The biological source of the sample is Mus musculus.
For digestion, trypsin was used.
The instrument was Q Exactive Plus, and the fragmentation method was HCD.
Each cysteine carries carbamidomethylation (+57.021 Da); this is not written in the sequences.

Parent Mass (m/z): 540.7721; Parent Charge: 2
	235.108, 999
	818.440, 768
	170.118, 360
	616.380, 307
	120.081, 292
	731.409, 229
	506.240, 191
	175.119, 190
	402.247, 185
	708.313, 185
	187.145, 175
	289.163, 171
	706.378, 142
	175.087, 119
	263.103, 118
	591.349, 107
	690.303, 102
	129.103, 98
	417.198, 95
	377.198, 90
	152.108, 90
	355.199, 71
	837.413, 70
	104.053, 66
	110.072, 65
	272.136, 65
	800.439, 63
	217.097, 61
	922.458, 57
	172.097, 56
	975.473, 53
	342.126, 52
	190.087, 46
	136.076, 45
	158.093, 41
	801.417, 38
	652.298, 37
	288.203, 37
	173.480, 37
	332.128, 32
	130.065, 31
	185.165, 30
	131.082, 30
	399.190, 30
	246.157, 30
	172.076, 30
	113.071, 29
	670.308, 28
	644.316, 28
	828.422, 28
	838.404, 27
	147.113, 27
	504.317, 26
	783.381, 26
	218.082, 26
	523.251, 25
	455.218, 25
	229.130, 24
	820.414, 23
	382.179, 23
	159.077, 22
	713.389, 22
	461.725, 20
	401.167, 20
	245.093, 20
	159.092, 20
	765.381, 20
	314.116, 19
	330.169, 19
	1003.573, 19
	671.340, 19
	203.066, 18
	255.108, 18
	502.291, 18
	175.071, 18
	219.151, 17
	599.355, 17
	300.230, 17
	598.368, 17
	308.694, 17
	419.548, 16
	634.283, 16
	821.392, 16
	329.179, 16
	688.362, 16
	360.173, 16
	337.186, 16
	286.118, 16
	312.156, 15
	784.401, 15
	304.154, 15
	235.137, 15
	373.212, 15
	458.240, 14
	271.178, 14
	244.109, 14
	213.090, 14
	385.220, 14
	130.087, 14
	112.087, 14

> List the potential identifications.
  DFSDK[hydroxyisobutyryl]INR | probable

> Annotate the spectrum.
235.108: a2; 818.440: y6; 616.380: y4; 120.081: immonium F; 731.409: y5; 175.119: y1; 402.247: y3; 289.163: y2; 263.103: b2; 417.198: int(SDK[hydroxyisobutyryl]); 272.136: y2-NH3; 158.093: y1-NH3; 801.417: y6-NH3; 332.128: b3-H2O; 399.190: int(SDK[hydroxyisobutyryl]-H2O); 713.389: y5-H2O; 245.093: b2-H2O; 330.169: int(DK[hydroxyisobutyryl]); 203.066: int(SD); 175.071: int(SD-CO); 599.355: y4-NH3; 598.368: y4-H2O; 308.694: y4++; 385.220: y3-NH3; 112.087: immonium R-NH3

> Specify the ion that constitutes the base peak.
That's a2 at m/z 235.108, in other words the first 2 residues (DF), charge 1+, minus CO.

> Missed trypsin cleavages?
Zero missed sites.

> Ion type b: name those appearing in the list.
b2.